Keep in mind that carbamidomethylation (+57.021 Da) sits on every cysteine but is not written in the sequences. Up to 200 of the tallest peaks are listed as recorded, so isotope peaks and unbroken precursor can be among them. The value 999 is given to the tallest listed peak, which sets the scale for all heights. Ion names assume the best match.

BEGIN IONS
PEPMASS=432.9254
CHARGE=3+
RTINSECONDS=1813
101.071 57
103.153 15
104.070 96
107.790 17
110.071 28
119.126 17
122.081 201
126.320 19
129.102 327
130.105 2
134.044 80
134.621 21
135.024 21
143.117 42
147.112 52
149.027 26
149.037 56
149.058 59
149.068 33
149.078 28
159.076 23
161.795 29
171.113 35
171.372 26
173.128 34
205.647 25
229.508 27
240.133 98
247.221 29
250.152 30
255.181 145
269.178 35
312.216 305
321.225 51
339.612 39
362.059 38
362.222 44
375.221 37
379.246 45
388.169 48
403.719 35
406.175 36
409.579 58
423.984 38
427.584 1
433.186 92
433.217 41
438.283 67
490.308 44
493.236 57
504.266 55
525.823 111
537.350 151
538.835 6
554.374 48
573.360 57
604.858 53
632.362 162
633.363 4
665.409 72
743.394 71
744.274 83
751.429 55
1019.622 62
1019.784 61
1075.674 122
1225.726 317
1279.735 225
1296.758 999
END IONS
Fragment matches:
101.071	immonium Q
134.044	y1+
269.178	b5++
375.221	y3+
438.283	b4+
504.266	y4+
525.823	b9++
537.350	b5+
573.360	b10-H2O++
604.858	y10-NH3++
632.362	y5+
633.363	y5+ isotope
665.409	b6+
743.394	y6-NH3+
1225.726	y10+
1296.758	prec+
Candidate: APRLVQKEKID (confidence 0.99)
Monoisotopic mass: 1295.7561 Da; Matched intensity: 42%; Bonds covered: 8 of 10; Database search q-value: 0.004; Protein's organism: Homo sapiens; Measured neutral mass: 1295.754 Da; Order taken from the database: P2-L4

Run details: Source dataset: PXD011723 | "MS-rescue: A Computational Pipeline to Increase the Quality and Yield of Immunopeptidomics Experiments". Sample: Homo sapiens. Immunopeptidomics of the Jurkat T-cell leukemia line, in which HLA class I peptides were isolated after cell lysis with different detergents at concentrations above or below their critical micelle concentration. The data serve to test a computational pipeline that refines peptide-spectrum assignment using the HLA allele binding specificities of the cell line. Sample conditions: strain: Jurkat; material: cells; health: T-cell acute lymphoblastic leukemia; treatment: lysis with sodium deoxycholate; dose: 0.25% (w/v); extract: HLA class I immunoprecipitation (W6/32); fraction: pooled odd fractions. No digest: the peptides were measured without adding a protease. Data acquired on Orbitrap Fusion Lumos.